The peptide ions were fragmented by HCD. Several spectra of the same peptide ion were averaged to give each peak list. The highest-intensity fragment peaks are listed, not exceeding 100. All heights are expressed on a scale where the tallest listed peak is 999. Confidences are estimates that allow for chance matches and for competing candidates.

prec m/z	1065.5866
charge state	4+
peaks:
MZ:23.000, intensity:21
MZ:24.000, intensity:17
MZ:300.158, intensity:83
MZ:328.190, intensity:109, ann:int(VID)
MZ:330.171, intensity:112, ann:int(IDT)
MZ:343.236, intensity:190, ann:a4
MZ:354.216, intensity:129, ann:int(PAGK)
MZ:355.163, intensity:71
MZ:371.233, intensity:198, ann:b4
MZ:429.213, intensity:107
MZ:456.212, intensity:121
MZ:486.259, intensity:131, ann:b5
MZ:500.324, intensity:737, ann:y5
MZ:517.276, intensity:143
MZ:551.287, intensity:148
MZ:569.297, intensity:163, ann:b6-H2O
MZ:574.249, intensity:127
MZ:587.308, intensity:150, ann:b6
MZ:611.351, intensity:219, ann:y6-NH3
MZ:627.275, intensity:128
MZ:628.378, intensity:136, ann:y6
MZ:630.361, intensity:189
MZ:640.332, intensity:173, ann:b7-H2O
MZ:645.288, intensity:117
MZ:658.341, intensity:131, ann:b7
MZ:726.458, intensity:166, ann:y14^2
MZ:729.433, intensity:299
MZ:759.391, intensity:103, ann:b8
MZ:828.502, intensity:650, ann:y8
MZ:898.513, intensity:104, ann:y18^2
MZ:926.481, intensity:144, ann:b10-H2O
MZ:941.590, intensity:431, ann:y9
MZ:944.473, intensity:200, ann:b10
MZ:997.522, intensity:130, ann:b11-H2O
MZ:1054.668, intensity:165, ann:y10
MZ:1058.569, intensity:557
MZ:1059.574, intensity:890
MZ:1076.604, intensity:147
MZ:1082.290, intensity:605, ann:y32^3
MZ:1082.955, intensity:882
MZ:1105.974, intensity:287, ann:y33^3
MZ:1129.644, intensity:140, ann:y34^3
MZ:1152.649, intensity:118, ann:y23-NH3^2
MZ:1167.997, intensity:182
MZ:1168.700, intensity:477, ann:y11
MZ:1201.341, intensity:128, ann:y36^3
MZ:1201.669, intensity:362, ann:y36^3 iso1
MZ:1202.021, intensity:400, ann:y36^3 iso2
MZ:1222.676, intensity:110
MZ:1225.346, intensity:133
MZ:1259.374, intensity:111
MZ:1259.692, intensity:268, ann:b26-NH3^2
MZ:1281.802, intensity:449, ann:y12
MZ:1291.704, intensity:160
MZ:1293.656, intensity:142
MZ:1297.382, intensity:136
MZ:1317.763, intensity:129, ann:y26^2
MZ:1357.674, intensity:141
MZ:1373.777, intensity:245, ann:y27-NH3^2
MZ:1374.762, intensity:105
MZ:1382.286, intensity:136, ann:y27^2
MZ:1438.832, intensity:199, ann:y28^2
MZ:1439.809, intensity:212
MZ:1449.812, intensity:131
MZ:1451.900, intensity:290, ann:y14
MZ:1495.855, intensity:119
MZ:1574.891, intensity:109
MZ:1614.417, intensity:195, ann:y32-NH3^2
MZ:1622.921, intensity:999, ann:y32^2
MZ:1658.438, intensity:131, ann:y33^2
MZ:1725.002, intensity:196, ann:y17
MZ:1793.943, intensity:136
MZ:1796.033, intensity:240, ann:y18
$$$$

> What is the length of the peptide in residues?
43 residues long.

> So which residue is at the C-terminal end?
K, lysine.

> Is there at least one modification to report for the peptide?
Negative.

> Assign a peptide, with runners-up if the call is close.
#1 ASVIDTATNAAPGTILEANKQGIQVATGDGILNLLSLQPAGKK, almost certain